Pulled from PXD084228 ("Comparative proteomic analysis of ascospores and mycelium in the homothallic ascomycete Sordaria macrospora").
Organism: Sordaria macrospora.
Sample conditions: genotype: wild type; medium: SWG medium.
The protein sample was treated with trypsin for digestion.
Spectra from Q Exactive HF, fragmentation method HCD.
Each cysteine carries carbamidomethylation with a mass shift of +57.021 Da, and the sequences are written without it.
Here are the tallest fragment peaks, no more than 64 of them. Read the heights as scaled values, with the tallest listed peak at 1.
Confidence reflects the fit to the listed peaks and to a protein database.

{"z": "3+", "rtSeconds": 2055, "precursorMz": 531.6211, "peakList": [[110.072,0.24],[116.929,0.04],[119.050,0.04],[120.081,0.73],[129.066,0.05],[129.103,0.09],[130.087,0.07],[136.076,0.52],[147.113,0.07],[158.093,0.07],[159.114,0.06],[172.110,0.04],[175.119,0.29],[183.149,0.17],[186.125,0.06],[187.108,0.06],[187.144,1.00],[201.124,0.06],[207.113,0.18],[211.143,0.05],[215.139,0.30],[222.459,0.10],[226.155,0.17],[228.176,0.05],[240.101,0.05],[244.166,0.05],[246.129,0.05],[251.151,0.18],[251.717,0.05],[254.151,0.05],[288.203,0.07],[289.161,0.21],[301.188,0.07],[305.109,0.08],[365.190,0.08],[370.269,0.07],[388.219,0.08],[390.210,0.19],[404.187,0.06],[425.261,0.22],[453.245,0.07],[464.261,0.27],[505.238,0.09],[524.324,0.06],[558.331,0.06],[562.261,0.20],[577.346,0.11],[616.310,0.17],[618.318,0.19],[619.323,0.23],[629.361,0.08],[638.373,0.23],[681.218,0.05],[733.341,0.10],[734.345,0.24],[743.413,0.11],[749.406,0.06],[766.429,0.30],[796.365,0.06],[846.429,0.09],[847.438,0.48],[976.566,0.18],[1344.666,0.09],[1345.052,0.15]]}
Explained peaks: 147.113 [y1] | 244.166 [y2] | 301.188 [y3] | 388.219 [y4] | 558.331 [y6] | 629.361 [y7] | 743.413 [y8] | 251.151 [b2] | 365.190 [b3] | 464.261 [b4] | 577.346 [b5] | 129.103 [y1-H2O] | 130.087 [y1-NH3] | 226.155 [y2-H2O] | 110.072 [imm. H]
Sequence: HLNVLICNAGISGPK (prob. 90%)
PTMs: only the fixed ones | Formula: C69H117N21O20S | Monoisotopic mass: 1591.8504 Da | Error: -5.6 ppm | Cleavages seen: 11 of 14